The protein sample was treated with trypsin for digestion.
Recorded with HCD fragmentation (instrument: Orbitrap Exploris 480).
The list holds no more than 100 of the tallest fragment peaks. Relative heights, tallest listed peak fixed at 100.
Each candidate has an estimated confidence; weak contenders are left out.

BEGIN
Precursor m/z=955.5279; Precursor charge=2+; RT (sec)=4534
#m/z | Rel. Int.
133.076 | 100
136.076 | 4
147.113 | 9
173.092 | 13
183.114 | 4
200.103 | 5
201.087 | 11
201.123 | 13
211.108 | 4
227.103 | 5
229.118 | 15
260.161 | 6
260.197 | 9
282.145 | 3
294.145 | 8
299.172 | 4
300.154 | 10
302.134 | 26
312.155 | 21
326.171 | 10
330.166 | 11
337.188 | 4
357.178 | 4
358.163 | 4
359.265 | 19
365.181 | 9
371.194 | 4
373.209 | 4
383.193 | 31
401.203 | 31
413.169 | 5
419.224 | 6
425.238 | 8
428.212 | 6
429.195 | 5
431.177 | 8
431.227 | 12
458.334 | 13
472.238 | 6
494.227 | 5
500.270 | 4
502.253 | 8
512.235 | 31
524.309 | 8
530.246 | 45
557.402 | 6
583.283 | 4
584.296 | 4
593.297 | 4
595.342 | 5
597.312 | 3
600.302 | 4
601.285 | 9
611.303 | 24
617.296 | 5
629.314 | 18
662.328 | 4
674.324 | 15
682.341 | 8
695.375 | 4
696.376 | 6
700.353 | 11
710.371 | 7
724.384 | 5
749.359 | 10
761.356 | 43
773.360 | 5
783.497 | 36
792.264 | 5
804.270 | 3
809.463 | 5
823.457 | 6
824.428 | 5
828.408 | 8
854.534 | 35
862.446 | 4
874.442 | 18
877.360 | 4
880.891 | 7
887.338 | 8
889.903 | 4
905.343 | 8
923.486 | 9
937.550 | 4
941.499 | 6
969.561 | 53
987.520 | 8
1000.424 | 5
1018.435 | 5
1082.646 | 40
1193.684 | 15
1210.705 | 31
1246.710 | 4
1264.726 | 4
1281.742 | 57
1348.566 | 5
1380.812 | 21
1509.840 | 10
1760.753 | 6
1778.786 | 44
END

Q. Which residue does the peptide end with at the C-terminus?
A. The residue is lysine (K).

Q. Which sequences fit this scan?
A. EVTAEVAQLDAPEVVVIK (0.99)

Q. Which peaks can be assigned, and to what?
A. 1281.742 -> y12 | 969.561 -> y9 | 530.246 -> b5 | 1082.646 -> y10 | 783.497 -> y7 | 854.534 -> y8 | 1210.705 -> y11 | 512.235 -> b5-H2O | 383.193 -> b4-H2O | 401.203 -> b4 | 302.134 -> int TAE | 611.303 -> b6-H2O | 1380.812 -> y13 | 312.155 -> b3-H2O | 359.265 -> y3 | 629.314 -> b6 | 1193.684 -> y11-NH3 | 229.118 -> b2 | 173.092 -> int TA | 458.334 -> y4 | 201.123 -> a2 | 330.166 -> b3 | 700.353 -> b7 | 201.087 -> int AE | 1509.840 -> y14 | 326.171 -> int PEV | 300.154 -> int AEV | 147.113 -> y1 | 923.486 -> b9-H2O | 260.197 -> y2 | 682.341 -> b7-H2O | 425.238 -> int PEVV | 828.408 -> b8 | 524.309 -> int PEVVV | 502.253 -> a5 | 428.212 -> int EVAQ | 557.402 -> y5 | 941.499 -> b9 | 200.103 -> int AQ | 413.169 -> int DAPE | 227.103 -> int PE | 371.194 -> int AEVA | 299.172 -> int VAQ | 211.108 -> b2-H2O | 373.209 -> a4 | 357.178 -> int QLD | 1264.726 -> y12-NH3 | 282.145 -> int AEV-H2O